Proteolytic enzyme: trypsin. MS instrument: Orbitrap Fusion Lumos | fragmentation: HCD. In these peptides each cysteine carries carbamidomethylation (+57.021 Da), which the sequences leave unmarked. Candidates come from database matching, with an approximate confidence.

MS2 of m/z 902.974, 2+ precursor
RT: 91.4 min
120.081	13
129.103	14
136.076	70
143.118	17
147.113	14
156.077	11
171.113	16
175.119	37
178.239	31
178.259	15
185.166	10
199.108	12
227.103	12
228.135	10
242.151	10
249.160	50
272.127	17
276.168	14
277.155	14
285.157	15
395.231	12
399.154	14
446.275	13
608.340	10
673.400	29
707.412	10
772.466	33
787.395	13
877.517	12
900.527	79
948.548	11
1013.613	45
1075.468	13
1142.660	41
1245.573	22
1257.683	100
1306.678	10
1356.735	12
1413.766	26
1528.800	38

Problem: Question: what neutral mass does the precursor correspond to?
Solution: Neutral mass = 2 × (m/z − 1.00728) = 1803.933 Da.

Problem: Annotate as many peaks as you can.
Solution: y(1) 175.12, y(2) 276.17, y(4) 446.28, y(6) 673.40, y(7) 772.47, y(8) 900.53, y(9) 1013.61, y(10) 1142.66, y(11) 1257.68, y(13) 1413.77, y(14) 1528.80, b(2) 277.16, a(2) 249.16, int AV-28 143.12, int AV 171.11, int QV 228.14, int IQ 242.15, int DGV 272.13, Imm-Y 136.08

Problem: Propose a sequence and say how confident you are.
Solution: YLDGVDEIQVNLAVTR, probability 0.99

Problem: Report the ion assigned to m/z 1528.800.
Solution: m/z 1528.800: y(14), the last 14 residues (DGVDEIQVNLAVTR), charge 1+.

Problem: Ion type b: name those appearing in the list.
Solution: b2.

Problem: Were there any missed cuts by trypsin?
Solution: Zero.